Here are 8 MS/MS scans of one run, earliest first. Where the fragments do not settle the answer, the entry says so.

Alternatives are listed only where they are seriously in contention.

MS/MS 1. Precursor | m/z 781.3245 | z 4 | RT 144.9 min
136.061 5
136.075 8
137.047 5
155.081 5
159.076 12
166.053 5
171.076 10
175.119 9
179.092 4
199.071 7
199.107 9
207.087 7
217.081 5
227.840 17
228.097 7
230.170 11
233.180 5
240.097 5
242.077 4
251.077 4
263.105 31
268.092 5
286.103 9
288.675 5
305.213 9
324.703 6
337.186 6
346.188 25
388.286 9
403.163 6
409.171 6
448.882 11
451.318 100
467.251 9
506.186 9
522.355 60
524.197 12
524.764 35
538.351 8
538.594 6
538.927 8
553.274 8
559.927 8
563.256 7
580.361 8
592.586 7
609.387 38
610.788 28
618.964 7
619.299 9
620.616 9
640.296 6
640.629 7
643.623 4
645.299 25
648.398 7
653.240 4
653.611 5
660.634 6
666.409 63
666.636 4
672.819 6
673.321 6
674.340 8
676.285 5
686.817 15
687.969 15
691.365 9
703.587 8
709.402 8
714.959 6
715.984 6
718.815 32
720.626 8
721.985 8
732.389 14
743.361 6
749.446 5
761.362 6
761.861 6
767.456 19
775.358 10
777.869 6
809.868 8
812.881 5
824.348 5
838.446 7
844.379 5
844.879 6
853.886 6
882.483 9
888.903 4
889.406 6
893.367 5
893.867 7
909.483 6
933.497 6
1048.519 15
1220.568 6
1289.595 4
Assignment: (tmtpro)-RDDIEDGDS(ph)M(ox)ISS(ph)ATS(ph)DTGSAK(tmtpro) (0.20); else (tmtpro)-RDDIEDGDS(ph)M(ox)ISSAT(ph)S(ph)DTGSAK(tmtpro) (0.20); else (tmtpro)-RDDIEDGDS(ph)M(ox)ISS(ph)AT(ph)SDTGSAK(tmtpro) (0.15); else (tmtpro)-RDDIEDGDS(ph)M(ox)IS(ph)S(ph)ATSDTGSAK(tmtpro) (0.15)
The fragments leave the site open.
Assignments under the best match:
- 451.318: y1
- 522.355: y2
- 609.387: y3
- 666.409: y4
- 767.456: y5
- 882.483: y6
- 288.675: b2²⁺
- 691.365: b3
- 346.188: b3²⁺
- 933.497: b5
- 467.251: b5²⁺
- 1048.519: b6
- 524.764: b6²⁺
- 553.274: b7²⁺
- 1220.568: b8
- 610.788: b8²⁺
- 824.348: b11²⁺
- 648.398: y4-H2O
- 324.703: y4-H2O²⁺
- 749.446: y5-H2O
- 674.340: b3-NH3
- 1289.595: b9-H3PO4
- 645.299: b9-H3PO4²⁺
- 718.815: b10-H3PO4²⁺
- 775.358: b11-H3PO4²⁺
- 159.076: internal-TG
- 199.071: internal-DT-H2O
- 217.081: internal-DT
- 305.213: whole tag

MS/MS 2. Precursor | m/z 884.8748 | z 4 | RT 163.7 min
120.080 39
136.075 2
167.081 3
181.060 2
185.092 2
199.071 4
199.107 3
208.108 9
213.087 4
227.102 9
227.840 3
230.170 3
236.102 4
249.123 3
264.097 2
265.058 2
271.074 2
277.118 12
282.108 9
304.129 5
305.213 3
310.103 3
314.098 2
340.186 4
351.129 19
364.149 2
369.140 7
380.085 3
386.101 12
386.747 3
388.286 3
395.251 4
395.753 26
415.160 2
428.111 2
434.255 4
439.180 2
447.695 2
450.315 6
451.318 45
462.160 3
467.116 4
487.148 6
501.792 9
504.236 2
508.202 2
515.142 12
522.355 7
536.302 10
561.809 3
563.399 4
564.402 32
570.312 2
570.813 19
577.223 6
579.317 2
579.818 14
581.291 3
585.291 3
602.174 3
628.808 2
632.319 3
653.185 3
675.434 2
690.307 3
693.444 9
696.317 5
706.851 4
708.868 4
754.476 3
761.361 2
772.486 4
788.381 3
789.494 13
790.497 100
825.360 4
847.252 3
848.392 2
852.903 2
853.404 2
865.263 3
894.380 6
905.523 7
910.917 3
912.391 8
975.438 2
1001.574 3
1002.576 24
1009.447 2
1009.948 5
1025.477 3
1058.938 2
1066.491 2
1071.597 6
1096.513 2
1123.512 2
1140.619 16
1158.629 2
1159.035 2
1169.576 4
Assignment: (tmtpro)-EM(ox)DESLAN(deam)LSEDEY(ph)Y(ph)SEEERNAK(tmtpro) (0.30); else (tmtpro)-EM(ox)DESLANLSEDEY(ph)Y(ph)SEEERN(deam)AK(tmtpro) (0.30); else (tmtpro)-EM(ox)DESLANLS(ph)EDEYY(ph)SEEERNAK(tmtpro) isolated at M+1 (0.05)
Assignments under the best match:
- 451.318: y1
- 522.355: y2
- 434.255: b1
- 581.291: b2
- 696.317: b3
- 825.360: b4
- 912.391: b5
- 1025.477: b6
- 1096.513: b7
- 632.319: b3-CH4SO
- 761.361: b4-CH4SO
- 848.392: b5-CH4SO
- 894.380: b5-H2O
- 136.075: imm. Y
- 305.213: whole tag

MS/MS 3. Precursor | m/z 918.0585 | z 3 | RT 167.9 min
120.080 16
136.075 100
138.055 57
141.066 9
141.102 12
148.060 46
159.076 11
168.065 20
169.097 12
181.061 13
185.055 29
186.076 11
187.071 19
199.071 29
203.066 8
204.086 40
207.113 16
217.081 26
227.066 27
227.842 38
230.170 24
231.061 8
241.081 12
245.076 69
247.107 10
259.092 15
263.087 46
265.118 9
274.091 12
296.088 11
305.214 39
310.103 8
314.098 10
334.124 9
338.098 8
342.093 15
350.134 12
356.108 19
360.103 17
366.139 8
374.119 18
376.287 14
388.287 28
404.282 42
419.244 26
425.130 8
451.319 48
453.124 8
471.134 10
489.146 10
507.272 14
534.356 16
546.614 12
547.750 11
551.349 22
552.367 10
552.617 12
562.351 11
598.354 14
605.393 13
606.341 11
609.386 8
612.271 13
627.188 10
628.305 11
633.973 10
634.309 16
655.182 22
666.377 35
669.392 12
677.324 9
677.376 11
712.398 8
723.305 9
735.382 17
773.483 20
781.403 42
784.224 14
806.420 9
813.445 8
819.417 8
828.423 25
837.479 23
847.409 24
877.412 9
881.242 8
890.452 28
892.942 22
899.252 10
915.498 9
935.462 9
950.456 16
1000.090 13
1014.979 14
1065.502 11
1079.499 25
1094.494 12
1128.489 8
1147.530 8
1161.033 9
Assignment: (tmtpro)-VFDDES(ph)DEK(tmtpro)EDEEYADE (0.99)
Modifications: a TMTpro tag on the N-terminus, phosphorylation on S6 and a TMTpro tag on K9 | Calculated monoisotopic mass: 2751.1457 Da | Precursor mass error: +2.9 ppm | Bond coverage: 9 of 16 | Termini: one end was not made by the enzyme | Residues the ladder does not order: E5-K9, E10-E13
Assignments:
- 148.060: y1
- 263.087: y2
- 334.124: y3
- 404.282: b1
- 551.349: b2
- 666.377: b3
- 781.403: b4
- 877.412: b9²⁺
- 1128.489: b13²⁺
- 245.076: y2-H2O
- 1094.494: b7-H3PO4
- 828.423: b9-H3PO4²⁺
- 892.942: b10-H3PO4²⁺
- 950.456: b11-H3PO4²⁺
- 1014.979: b12-H3PO4²⁺
- 1079.499: b13-H3PO4²⁺
- 1161.033: b14-H3PO4²⁺
- 376.287: a1
- 342.093: internal-DDE-H2O
- 350.134: internal-YAD
- 356.108: internal-EDE-H2O
- 360.103: internal-DDE
- 374.119: internal-EDE
- 677.376: internal-DEK(tmtpro)
- 806.420: internal-DEK(tmtpro)E
- 120.080: imm. F
- 136.075: imm. Y
- 305.214: whole tag

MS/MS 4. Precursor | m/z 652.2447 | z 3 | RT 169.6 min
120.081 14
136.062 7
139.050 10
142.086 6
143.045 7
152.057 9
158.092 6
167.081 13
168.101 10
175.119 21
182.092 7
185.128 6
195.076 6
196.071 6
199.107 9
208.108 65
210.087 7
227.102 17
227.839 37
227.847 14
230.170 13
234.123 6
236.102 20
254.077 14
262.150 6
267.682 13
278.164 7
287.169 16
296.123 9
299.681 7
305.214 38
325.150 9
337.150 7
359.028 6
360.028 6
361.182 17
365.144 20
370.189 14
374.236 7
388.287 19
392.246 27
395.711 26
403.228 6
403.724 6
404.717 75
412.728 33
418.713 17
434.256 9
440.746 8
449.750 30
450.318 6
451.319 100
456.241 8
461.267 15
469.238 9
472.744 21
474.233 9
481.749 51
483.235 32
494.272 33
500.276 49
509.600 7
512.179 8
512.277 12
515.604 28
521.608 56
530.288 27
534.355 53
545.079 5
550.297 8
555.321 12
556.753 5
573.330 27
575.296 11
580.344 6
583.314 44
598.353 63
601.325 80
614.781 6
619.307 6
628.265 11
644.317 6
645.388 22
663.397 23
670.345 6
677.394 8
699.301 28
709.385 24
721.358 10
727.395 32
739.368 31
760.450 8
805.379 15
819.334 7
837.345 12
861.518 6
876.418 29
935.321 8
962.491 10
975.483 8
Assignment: (tmtpro)-SS(ph)S(ph)AS(ph)S(ph)PEM(ox)K(tmtpro) (0.98)
Modifications: a TMTpro tag on the N-terminus, phosphorylation on S2, phosphorylation on S3, phosphorylation on S5, phosphorylation on S6, oxidation on M9 and a TMTpro tag on K10 | Calculated monoisotopic mass: 1953.7132 Da | Precursor mass error: -0.5 ppm | Bond coverage: 5 of 9 | Residues the ladder does not order: S2-S6
Assignments:
- 451.319: y1
- 598.353: y2
- 299.681: y2²⁺
- 727.395: y3
- 412.728: y4²⁺
- 392.246: b1
- 534.355: y2-CH4SO
- 580.344: y2-H2O
- 267.682: y2-CH4SO²⁺
- 663.397: y3-CH4SO
- 709.385: y3-H2O
- 760.450: y4-CH4SO
- 403.724: y4-H2O²⁺
- 461.267: b2-H3PO4
- 628.265: b3-H3PO4
- 699.301: b4-H3PO4
- 305.214: whole tag

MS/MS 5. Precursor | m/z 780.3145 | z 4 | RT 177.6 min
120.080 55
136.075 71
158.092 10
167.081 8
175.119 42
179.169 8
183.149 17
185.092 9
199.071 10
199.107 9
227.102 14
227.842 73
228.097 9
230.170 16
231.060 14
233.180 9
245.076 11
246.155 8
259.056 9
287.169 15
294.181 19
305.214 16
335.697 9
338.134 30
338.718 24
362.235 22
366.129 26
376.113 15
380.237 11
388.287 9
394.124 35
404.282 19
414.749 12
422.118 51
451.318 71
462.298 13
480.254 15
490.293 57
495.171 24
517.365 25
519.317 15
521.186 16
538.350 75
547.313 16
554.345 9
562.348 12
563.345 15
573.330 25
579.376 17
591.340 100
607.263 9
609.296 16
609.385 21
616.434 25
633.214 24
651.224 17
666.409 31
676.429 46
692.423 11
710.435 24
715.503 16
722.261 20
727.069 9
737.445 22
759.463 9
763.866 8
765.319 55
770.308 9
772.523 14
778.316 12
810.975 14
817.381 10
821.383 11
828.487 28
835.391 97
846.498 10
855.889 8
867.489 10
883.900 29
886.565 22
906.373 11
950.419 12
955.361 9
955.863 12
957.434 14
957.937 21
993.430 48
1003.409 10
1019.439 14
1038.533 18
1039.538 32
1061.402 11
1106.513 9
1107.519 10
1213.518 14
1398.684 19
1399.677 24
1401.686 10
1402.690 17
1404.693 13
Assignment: (tmtpro)-GQTPLT(ph)EGS(ph)EDLDGHS(ph)DPEESFAR (0.65); else (tmtpro)-GQT(ph)PLTEGS(ph)EDLDGHS(ph)DPEESFAR (0.25); else (tmtpro)-GQT(ph)PLT(ph)EGSEDLDGHS(ph)DPEESFAR (0.05)
The fragments leave the site open.
Assignments under the best match:
- 175.119: y1
- 246.155: y2
- 480.254: y4
- 609.296: y5
- 835.391: y7
- 950.419: y8
- 770.308: y13²⁺
- 362.235: b1
- 490.293: b2
- 591.340: b3
- 158.092: y1-NH3
- 817.381: y7-H2O
- 1019.439: y9-H3PO4
- 1213.518: y11-H3PO4
- 607.263: y11-H3PO4²⁺
- 955.361: y17-H3PO4²⁺
- 573.330: b3-H2O
- 462.298: a2
- 563.345: a3
- 120.080: imm. F
- 305.214: whole tag
- 955.863: y17-H3PO4²⁺ M+1

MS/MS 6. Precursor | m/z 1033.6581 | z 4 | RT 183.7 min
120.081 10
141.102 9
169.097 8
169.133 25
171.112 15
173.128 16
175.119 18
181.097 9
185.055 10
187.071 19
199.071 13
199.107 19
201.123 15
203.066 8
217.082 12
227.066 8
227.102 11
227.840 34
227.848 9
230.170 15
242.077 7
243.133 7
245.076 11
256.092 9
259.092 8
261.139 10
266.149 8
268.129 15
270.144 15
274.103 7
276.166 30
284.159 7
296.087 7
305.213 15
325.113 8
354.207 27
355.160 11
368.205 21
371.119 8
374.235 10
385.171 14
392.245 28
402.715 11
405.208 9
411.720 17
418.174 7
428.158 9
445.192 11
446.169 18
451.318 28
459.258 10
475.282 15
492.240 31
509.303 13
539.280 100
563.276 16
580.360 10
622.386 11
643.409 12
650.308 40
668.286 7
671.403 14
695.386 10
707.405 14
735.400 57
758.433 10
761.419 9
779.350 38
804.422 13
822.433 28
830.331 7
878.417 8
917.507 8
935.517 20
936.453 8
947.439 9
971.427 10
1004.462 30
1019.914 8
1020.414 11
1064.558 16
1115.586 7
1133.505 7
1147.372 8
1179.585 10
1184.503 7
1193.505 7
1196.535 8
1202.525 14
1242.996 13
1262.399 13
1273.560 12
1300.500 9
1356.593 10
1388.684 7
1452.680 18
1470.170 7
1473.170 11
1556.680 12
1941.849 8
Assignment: (tmtpro)-SM(ox)PVSLEDSGEPTS(ph)C(cam)PAT(ph)DAETASEGS(ph)VESASETR (0.40); else (tmtpro)-SM(ox)PVSLEDSGEPT(ph)S(ph)C(cam)PATDAETASEGS(ph)VESASETR (0.35); else (tmtpro)-SM(ox)PVSLEDSGEPT(ph)SC(cam)PAT(ph)DAETASEGS(ph)VESASETR (0.20)
The fragments leave the site open.
Assignments under the best match:
- 175.119: y1
- 276.166: y2
- 405.208: y3
- 492.240: y4
- 563.276: y5
- 650.308: y6
- 779.350: y7
- 878.417: y8
- 392.245: b1
- 539.280: b2
- 735.400: b4
- 822.433: b5
- 935.517: b6
- 1064.558: b7
- 1179.585: b8
- 1452.680: b11
- 947.439: y9-H3PO4
- 1004.462: y10-H3PO4
- 1133.505: y11-H3PO4
- 1300.500: y12-H2O
- 475.282: b2-CH4SO
- 671.403: b4-CH4SO
- 758.433: b5-CH4SO
- 804.422: b5-H2O
- 917.507: b6-H2O
- 1115.586: b8-CH4SO
- 1388.684: b11-CH4SO
- 707.405: a4
- 256.092: internal-SGE-H2O
- 266.149: internal-PVS-H2O
- 274.103: internal-SGE
- 284.159: internal-PVS
- 385.171: internal-GEPT
- 445.192: internal-SLED
- 305.213: whole tag

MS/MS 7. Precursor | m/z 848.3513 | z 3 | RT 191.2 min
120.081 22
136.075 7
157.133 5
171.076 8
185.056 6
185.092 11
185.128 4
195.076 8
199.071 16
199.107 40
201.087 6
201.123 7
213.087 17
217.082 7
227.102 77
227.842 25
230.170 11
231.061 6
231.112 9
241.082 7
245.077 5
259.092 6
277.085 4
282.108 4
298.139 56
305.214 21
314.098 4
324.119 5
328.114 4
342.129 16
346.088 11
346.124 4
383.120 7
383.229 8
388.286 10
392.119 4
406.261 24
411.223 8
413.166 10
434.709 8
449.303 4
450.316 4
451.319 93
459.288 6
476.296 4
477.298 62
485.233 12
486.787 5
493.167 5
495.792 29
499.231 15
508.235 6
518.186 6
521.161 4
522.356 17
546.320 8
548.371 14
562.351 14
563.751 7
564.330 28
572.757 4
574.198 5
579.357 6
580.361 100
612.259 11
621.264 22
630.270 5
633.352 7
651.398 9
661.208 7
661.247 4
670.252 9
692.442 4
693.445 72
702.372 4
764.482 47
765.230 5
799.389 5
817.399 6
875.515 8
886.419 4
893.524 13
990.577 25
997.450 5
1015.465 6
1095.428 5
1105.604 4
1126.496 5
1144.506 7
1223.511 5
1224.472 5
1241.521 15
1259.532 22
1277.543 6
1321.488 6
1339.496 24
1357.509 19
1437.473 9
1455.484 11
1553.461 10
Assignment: (tmtpro)-TASS(ph)S(ph)DS(ph)EEDPEALEK(tmtpro) (0.95)
Modifications: a TMTpro tag on the N-terminus, phosphorylation on S4, phosphorylation on S5, phosphorylation on S7 and a TMTpro tag on K16 | Calculated monoisotopic mass: 2542.0299 Da | Precursor mass error: +0.8 ppm | Bond coverage: 10 of 15 | Residues the ladder does not order: S4-E9
Assignments:
- 451.319: y1
- 580.361: y2
- 693.445: y3
- 764.482: y4
- 893.524: y5
- 990.577: y6
- 495.792: y6²⁺
- 1105.604: y7
- 406.261: b1
- 477.298: b2
- 564.330: b3
- 1553.461: b10
- 562.351: y2-H2O
- 875.515: y5-H2O
- 486.787: y6-H2O²⁺
- 459.288: b2-H2O
- 546.320: b3-H2O
- 633.352: b4-H3PO4
- 1455.484: b10-H3PO4
- 449.303: a2
- 157.133: internal-AL-CO
- 185.092: internal-DP-CO
- 185.128: internal-AL
- 199.107: internal-PE-CO
- 201.087: internal-EA
- 213.087: internal-DP
- 217.082: internal-ED-CO
- 227.102: internal-PE
- 241.082: internal-EE-H2O
- 245.077: internal-ED
- 259.092: internal-EE
- 298.139: internal-PEA
- 324.119: internal-EDP-H2O
- 342.129: internal-EDP
- 411.223: internal-PEAL
- 413.166: internal-DPEA
- 305.214: whole tag

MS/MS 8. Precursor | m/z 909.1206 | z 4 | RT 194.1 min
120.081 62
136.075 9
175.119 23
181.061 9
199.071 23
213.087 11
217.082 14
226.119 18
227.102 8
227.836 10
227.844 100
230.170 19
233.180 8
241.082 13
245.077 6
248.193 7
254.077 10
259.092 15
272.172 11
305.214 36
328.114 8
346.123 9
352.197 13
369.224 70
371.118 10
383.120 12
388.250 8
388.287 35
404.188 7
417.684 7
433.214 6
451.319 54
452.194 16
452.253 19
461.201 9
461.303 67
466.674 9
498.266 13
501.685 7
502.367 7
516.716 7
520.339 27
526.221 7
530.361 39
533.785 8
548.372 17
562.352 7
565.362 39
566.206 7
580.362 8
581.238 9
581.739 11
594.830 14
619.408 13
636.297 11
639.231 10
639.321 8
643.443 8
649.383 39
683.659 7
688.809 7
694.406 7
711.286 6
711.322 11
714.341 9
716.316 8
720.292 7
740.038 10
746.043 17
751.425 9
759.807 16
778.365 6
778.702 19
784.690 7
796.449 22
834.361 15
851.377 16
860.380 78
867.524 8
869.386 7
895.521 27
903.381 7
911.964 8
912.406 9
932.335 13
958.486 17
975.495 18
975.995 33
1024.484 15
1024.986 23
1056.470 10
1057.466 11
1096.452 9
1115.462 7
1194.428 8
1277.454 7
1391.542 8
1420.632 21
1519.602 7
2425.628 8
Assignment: (tmtpro)-M(ox)S(ph)DS(ph)ESEELPK(tmtpro)PQVS(ph)DS(ph)ESEEPPR (0.90)
Modifications: a TMTpro tag on the N-terminus, oxidation on M1, phosphorylation on S2, phosphorylation on S4, a TMTpro tag on K11, phosphorylation on S15 and phosphorylation on S17 | Calculated monoisotopic mass: 3632.4454 Da | Precursor mass error: +2.2 ppm | Bond coverage: 6 of 23 | Residues the ladder does not order: S2-E18, S19-E20
Assignments:
- 175.119: y1
- 272.172: y2
- 369.224: y3
- 498.266: y4
- 714.341: y6
- 452.253: b1
- 352.197: y3-NH3
- 912.406: y8-H3PO4
- 1194.428: y10-H3PO4
- 711.286: y12-H3PO4²⁺
- 759.807: y13-H3PO4²⁺
- 1024.484: y15-H3PO4²⁺
- 636.297: b3-H3PO4
- 932.335: b5-H3PO4
- 1277.454: b8-H3PO4
- 1519.602: b20-H3PO4²⁺
- 305.214: whole tag
- 1024.986: y15-H3PO4²⁺ M+1

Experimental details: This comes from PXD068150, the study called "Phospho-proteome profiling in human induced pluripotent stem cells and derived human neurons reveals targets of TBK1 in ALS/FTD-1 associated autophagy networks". Source organism: Homo sapiens. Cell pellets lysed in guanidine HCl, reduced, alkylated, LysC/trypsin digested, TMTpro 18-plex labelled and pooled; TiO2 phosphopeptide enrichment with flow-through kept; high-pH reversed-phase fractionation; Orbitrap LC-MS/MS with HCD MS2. Conditions of this sample: method: TMTpro 18-plex, Orbitrap HCD MS2. Cleavage enzyme: trypsin. Tandem mass spectra were obtained by HCD.